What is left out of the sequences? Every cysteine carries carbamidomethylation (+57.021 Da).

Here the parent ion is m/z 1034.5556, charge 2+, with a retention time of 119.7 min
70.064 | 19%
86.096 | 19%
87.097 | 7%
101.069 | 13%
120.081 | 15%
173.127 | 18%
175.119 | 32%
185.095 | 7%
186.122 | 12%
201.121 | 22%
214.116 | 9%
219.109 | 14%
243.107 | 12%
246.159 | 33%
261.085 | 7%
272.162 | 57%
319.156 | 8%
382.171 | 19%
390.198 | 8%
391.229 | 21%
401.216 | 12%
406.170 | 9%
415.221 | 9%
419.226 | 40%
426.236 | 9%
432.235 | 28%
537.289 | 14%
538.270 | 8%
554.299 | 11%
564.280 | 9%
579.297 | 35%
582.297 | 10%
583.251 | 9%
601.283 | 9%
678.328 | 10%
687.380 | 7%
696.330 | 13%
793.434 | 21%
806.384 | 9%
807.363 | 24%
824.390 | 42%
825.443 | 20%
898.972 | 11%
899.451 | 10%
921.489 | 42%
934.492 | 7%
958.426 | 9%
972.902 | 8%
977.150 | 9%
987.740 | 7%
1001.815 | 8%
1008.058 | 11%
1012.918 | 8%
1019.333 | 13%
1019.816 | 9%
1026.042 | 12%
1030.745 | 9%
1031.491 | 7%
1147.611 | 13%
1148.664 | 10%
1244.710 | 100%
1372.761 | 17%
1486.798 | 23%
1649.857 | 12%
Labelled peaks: 175.119 (y1 +R); 246.159 (y2 +A); 432.235 (y3 +W); 579.297 (y4 +F); 793.434 (y6 +TL); 921.489 (y7 +Q); 1244.710 (y10 +PII); 1372.761 (y11 +Q); 1486.798 (y12 +N); 1649.857 (y13 +Y); 825.443 (y13 2+); 898.972 (y14 2+ +F); 934.492 (y15 2+ +A); 201.121 (b2 +SL); 272.162 (b3 +A); 419.226 (b4 +F); 582.297 (b5 +Y); 696.330 (b6 +N); 824.390 (b7 +Q); 1147.611 (b10 +PII); 401.216 (b4-H2O); 564.280 (b5-H2O); 678.328 (b6-H2O); 806.384 (b7-H2O); 807.363 (b7-NH3); 173.127 (a2); 554.299 (a5); 1026.042 (precursor-NH3 2+); 243.107 (internal-NQ); 406.170 (internal-YNQ); 70.064 (imm P); 86.096 (imm L/I); 120.081 (imm F)
Candidate: SLAFYNQPIIQTLFWAR
Confidence in the match: 0.99
PTMs: none | Error: +1.2 ppm | Explained intensity: 71% | Bond coverage: 12 of 16 | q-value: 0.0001 | Protein: Cytochrome B (norB, I3R6L7) | Protein's organism: Haloferax mediterranei | Neutral mass: 2067.097 Da | Order taken from the database: S1-L2, P8-I10, T12-L13

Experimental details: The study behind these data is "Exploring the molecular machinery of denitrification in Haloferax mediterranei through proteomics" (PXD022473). Species: Haloferax mediterranei ATCC 33500. The sample: strain: R-4 (ATCC 33500); material: membrane fraction (detergent micelles); genotype: wild type; treatment: anaerobic with 50 mM nitrate (denitrifying); time: 6 days anaerobic incubation; medium: 20% salt water with 0.5% yeast extract; extract: Triton X-100 solubilised membrane proteins; method: reversed-phase peptide LC, positive ESI QTOF, Auto MS/MS. The protease used was trypsin. Method used for fragmentation: CID.